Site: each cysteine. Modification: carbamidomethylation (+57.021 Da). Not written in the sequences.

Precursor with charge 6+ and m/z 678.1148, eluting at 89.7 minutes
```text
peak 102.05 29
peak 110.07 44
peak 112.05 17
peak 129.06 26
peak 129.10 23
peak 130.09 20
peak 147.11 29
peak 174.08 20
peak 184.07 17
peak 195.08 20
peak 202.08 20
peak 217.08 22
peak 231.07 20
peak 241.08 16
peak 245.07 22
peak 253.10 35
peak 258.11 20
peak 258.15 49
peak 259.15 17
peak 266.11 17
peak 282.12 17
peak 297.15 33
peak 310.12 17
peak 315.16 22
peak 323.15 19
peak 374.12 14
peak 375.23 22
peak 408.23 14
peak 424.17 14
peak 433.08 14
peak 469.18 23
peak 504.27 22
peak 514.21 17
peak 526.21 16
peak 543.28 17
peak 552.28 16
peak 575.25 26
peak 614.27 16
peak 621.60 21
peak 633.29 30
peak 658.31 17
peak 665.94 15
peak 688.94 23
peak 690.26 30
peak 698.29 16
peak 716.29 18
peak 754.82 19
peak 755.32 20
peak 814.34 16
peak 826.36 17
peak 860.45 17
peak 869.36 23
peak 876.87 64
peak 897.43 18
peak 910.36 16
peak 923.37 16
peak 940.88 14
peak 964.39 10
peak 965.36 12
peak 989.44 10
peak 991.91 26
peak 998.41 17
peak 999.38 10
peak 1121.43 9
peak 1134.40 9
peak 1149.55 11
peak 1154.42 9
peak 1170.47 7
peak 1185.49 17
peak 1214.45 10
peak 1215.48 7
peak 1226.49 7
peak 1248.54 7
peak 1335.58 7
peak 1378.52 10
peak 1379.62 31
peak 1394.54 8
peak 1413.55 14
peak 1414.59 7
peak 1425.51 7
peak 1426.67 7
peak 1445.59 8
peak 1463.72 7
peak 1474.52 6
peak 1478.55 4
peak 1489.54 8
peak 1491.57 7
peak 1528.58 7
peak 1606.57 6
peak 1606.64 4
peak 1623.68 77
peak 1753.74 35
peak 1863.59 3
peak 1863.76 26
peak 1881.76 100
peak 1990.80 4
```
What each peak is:
110.07	immonium H
130.09	y1-NH3
147.11	y1
174.08	a2
202.08	b2
258.15	y2-H2O
297.15	b3-H2O
315.16	b3
323.15	internal-HGQ
375.23	y3
504.27	y4
754.82	y13++
814.34	b24+++
860.45	y7
876.87	y15++
910.36	y25+++
940.88	b19++
991.91	y17++
1149.55	y10
1335.58	b13
1379.62	y12
1445.59	b14-H2O
1606.64	y14-NH3
1623.68	y14
1863.76	b19-NH3
1881.76	y16
Hits:
1. NSIAGHGHDHDHGQDTGGSNSTEEDEDDAAM[Oxidation]REAEVEK | 90%
Modifications: oxidation on M31 | Elemental formula: C158H239N53O72S | Monoisotopic mass: 4062.6390 Da | Error: +1.5 ppm | Intensity explained: 41% | Stretches of unproven order: N1-S2, A4-G13, Q14-S19, N20-S21, A29-M31, R32-A34, V36-E37

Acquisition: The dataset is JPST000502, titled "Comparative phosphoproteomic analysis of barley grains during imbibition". The sample: organism: Hordeum vulgare; strain: Golden Promise; material: embryo; extract: phosphopeptide enrichment (HAMMOC, titania). Proteins were proteolysed with trypsin. The instrument in this experiment was TripleTOF 5600.